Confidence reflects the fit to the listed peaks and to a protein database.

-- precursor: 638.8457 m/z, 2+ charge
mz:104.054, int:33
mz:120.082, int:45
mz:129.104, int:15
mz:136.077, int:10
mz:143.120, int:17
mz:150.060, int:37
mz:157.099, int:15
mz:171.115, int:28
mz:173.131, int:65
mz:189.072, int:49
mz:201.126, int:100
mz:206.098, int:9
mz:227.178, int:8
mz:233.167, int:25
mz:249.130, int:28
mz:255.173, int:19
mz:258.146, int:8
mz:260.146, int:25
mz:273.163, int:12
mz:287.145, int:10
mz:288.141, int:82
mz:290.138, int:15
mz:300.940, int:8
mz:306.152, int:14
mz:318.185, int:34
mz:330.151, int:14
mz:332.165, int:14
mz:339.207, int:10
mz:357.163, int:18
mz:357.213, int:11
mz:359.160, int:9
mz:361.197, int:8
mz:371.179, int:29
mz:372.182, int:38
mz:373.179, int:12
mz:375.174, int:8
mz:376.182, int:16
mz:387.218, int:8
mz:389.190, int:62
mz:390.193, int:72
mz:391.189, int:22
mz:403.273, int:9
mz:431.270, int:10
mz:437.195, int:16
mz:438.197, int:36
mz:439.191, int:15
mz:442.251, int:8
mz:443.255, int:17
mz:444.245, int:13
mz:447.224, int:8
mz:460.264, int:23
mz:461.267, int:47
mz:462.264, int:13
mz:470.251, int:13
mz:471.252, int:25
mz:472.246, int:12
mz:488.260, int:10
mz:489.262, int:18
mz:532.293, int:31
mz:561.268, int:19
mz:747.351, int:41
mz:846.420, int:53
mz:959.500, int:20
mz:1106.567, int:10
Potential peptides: {"VAFIVWNANDK": 0.99}
Mods: none | Intensity explained: 24% | Cleavages seen: 7 of 10 | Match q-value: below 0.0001 | Observed mass: 1275.677 Da
Peak labels:
| m/z | ion |
|---|---|
| 120.082 | imm(F) |
| 129.104 | y1-H2O |
| 143.120 | a2 |
| 171.115 | b2 |
| 318.185 | b3 |
| 359.160 | y3-NH3 |
| 376.182 | y3 |
| 403.273 | a4 |
| 431.270 | b4 |
| 447.224 | y4 |
| 471.252 | y8-H2O^2+ |
| 561.268 | y5 |
| 747.351 | y6 |
| 846.420 | y7 |
| 959.500 | y8 |
| 1106.567 | y9 |

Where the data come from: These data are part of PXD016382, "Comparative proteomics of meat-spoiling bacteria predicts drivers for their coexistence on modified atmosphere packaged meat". Sample conditions: material: bacterial cells; medium: meat simulation medium; time: exponential growth phase. Enzymatic digestion was performed using trypsin. How were the spectra acquired? On Q Exactive HF-X, using HCD.